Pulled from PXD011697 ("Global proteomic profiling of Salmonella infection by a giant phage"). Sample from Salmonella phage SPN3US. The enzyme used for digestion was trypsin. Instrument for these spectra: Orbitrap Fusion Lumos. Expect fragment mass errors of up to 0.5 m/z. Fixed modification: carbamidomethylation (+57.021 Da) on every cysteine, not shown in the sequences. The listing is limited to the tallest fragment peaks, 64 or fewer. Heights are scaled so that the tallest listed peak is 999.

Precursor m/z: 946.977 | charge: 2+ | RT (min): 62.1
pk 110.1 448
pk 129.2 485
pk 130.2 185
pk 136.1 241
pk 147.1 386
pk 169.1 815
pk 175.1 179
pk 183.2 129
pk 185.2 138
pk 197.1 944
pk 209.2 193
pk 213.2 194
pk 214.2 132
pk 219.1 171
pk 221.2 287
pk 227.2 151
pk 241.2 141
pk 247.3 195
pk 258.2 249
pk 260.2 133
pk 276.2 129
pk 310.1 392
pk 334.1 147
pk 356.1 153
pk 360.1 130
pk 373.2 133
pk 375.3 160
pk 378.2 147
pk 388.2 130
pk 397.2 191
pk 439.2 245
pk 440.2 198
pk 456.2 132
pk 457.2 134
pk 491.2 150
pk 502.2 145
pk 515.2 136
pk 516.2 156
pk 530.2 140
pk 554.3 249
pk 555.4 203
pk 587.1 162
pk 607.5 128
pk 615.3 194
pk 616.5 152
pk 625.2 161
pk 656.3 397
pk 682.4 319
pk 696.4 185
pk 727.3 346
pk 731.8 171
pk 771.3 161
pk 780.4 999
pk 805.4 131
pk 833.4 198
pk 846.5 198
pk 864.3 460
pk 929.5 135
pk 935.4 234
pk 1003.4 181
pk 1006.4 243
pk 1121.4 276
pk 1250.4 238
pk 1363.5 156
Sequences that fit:
1. YGIPVIEDAAHATGTSYK (confidence 99%)
Formula: C85H129N21O28 | Explained intensity: 45% | Bonds covered: 14 of 17 | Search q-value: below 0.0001 | Neutral mass: 1891.939 Da | Residues whose order the peaks leave open: Y1-G2, T13-T15
Fragment assignments:
pk 110.1 448 "immonium H"
pk 129.2 485 "y(1)-H2O"
pk 130.2 185 "unknown"
pk 136.1 241 "unknown"
pk 147.1 386 "y(1)"
pk 169.1 815 "unknown"
pk 175.1 179 "unknown"
pk 183.2 129 "unknown"
pk 185.2 138 "unknown"
pk 197.1 944 "unknown"
pk 209.2 193 "unknown"
pk 213.2 194 "unknown"
pk 214.2 132 "unknown"
pk 219.1 171 "unknown"
pk 221.2 287 "b(2)"
pk 227.2 151 "unknown"
pk 241.2 141 "unknown"
pk 247.3 195 "unknown"
pk 258.2 249 "unknown"
pk 260.2 133 "unknown"
pk 276.2 129 "unknown"
pk 310.1 392 "y(2)"
pk 334.1 147 "b(3)"
pk 356.1 153 "unknown"
pk 360.1 130 "unknown"
pk 373.2 133 "unknown"
pk 375.3 160 "unknown"
pk 378.2 147 "unknown"
pk 388.2 130 "unknown"
pk 397.2 191 "y(3)"
pk 439.2 245 "unknown"
pk 440.2 198 "unknown"
pk 456.2 132 "unknown"
pk 457.2 134 "unknown"
pk 491.2 150 "unknown"
pk 502.2 145 "a(5)"
pk 515.2 136 "unknown"
pk 516.2 156 "unknown"
pk 530.2 140 "b(5)"
pk 554.3 249 "unknown"
pk 555.4 203 "unknown"
pk 587.1 162 "unknown"
pk 607.5 128 "unknown"
pk 615.3 194 "a(6)"
pk 616.5 152 "unknown"
pk 625.2 161 "b(6)-H2O"
pk 656.3 397 "y(6)"
pk 682.4 319 "y(13)++"
pk 696.4 185 "unknown"
pk 727.3 346 "y(7)"
pk 731.8 171 "y(14)++"
pk 771.3 161 "unknown"
pk 780.4 999 "y(15)++"
pk 805.4 131 "unknown"
pk 833.4 198 "unknown"
pk 846.5 198 "unknown"
pk 864.3 460 "y(8)"
pk 929.5 135 "unknown"
pk 935.4 234 "y(9)"
pk 1003.4 181 "unknown"
pk 1006.4 243 "y(10)"
pk 1121.4 276 "y(11)"
pk 1250.4 238 "y(12)"
pk 1363.5 156 "y(13)"